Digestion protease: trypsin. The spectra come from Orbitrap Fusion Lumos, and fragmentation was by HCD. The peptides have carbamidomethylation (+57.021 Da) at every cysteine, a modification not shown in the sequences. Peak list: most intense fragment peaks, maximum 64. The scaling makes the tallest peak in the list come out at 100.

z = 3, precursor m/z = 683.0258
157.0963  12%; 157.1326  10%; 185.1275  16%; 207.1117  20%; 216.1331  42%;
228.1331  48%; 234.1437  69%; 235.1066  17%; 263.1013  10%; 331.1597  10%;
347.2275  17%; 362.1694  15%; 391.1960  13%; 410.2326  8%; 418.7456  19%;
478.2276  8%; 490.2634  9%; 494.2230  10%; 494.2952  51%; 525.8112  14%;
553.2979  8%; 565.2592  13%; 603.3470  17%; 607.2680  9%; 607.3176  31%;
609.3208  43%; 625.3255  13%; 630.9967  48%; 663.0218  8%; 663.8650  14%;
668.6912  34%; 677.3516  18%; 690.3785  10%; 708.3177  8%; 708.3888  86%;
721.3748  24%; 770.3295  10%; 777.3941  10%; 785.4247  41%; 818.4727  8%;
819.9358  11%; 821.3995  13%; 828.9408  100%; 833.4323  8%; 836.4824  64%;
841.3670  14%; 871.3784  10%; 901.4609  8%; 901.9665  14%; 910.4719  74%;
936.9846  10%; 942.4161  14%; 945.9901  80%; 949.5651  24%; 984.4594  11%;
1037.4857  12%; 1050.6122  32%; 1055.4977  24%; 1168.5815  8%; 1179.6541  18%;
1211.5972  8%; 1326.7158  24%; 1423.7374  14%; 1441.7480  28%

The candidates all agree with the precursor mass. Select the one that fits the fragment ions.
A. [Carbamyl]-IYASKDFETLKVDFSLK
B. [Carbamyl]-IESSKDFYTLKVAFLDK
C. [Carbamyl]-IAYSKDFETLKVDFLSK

C ([Carbamyl]-IAYSKDFETLKVDFLSK). The counts of b and y ions that match are 22 for A, 2 for B and 25 for C.

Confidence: fairly confident
Fragment assignments:
  828.94 y(14)++
  708.39 y(6)
  945.99 y(16)++
  910.47 y(15)++
  234.14 y(2)
  836.48 y(7)
  494.30 y(4)
  631.00 y(16)+++
  228.13 b(2)
  609.32 y(5)
  216.13 y(2)-H2O
  785.42 y(13)++
  1050.61 y(9)
  607.32 y(15)+++
  1441.75 y(12)
  721.37 y(12)++
  1326.72 y(11)
  949.57 y(8)
  207.11 internal AY-CO
  418.75 y(7)++
  1179.65 y(10)
  677.35 precursor-NH3+++
  235.11 internal AY
  347.23 y(3)
  362.17 internal VDF
  1423.74 y(12)-H2O
  663.87 y(11)++
  525.81 y(9)++
  901.97 y(15)-NH3++
  391.20 b(3)
  157.10 b(1)
  819.94 y(14)-H2O++
  494.22 internal YSKD
  690.38 y(6)-H2O
  936.98 y(16)-H2O++
  263.10 internal DF
  777.39 b(13)++
  331.16 internal SKD
  490.26 internal KVDF
  1211.60 b(10)
  410.23 y(7)-NH3++
  478.23 b(4)
  818.47 y(7)-H2O
  901.46 y(15)-H2O++